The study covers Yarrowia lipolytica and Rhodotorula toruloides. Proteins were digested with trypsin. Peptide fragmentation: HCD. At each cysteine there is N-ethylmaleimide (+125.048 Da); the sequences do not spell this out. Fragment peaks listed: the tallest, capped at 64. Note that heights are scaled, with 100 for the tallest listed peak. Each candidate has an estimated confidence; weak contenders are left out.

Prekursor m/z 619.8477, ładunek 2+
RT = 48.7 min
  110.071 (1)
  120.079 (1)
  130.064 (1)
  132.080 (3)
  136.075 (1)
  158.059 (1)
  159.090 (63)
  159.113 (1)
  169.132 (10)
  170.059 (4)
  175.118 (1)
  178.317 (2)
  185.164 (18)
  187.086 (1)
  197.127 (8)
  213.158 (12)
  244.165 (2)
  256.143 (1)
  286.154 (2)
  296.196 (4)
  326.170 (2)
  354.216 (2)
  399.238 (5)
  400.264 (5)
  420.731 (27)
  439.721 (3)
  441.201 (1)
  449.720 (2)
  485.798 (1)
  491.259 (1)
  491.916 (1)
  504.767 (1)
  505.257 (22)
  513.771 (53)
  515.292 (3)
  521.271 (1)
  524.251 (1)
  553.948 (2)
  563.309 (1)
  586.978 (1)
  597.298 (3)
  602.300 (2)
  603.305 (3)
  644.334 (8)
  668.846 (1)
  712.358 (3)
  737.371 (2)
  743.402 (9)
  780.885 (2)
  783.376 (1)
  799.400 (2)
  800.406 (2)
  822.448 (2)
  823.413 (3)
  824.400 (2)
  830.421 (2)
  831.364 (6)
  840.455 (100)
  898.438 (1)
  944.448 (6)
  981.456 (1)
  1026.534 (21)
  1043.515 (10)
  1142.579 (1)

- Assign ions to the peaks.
  244.165 = y2 +PK, 400.264 = y3 +R, 515.292 = y4 +D, 644.334 = y5 +E, 743.402 = y6 +V, 840.455 = y7 +P, 420.731 = y7^2, 1026.534 = y8 +W, 513.771 = y8^2, 563.309 = y9^2 +V, 213.158 = b2 +LV, 399.238 = b3 +W, 822.448 = y7-H2O, 504.767 = y8-H2O^2, 505.257 = y8-NH3^2, 185.164 = a2, 169.132 = internal PV-CO, 197.127 = internal PV, 286.154 = internal VW, 326.170 = internal PVE, 597.298 = internal PVEDR, 159.090 = immonium W

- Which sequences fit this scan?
  1) LVWPVEDRPK (99%)

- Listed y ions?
  y2, y3, y4, y5, y6, y7, y8 and y9.

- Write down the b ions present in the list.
  b2 and b3.

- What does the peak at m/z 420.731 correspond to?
  The signal at m/z 420.731 corresponds to y7^2, namely the last 7 residues (PVEDRPK), charge 2+.

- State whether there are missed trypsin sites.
  It has none.